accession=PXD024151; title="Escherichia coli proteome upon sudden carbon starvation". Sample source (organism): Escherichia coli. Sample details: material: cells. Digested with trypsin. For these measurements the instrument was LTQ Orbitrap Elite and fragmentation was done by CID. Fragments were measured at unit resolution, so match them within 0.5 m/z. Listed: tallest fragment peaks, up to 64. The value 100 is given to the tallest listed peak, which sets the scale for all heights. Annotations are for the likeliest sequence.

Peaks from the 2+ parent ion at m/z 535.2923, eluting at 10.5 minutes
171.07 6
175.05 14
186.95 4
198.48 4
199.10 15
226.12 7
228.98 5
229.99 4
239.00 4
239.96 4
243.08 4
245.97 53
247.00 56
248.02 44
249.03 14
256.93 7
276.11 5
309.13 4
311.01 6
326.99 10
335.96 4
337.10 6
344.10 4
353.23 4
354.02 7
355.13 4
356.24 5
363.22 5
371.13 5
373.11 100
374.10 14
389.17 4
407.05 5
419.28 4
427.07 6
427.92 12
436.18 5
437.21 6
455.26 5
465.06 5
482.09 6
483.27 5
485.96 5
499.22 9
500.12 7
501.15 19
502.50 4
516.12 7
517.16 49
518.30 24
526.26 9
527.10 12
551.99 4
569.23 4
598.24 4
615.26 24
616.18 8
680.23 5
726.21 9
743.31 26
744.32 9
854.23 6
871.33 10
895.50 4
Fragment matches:
y3 373.11
y6 743.31
y5 615.26
y4 501.15
b2 199.10
y3 M+1 374.10
y1 175.05
b3 326.99
y7 871.33
y6 M+1 744.32
y6-NH3 726.21
prec-H2O++ 526.26
y5 M+1 616.18
a2 171.07
b4-H2O 437.21
b4 455.26
y7++ 436.18
y2 276.11
b6-NH3 680.23
b5 569.23
y5-NH3 598.24
b8 895.50
b3-H2O 309.13
Putative IDs: {"[Formyl]-AVQQNKPTR": "high, 85%"}
Chemical formula: C44H76N16O15
Share of listed intensity explained: 42%
Bond coverage: 7 of 8
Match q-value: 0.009
Protein: Large ribosomal subunit protein bL32 (rpmF, P0A7N5)
Neutral mass: 1068.570 Da
Order not shown by the fragments: A1-V2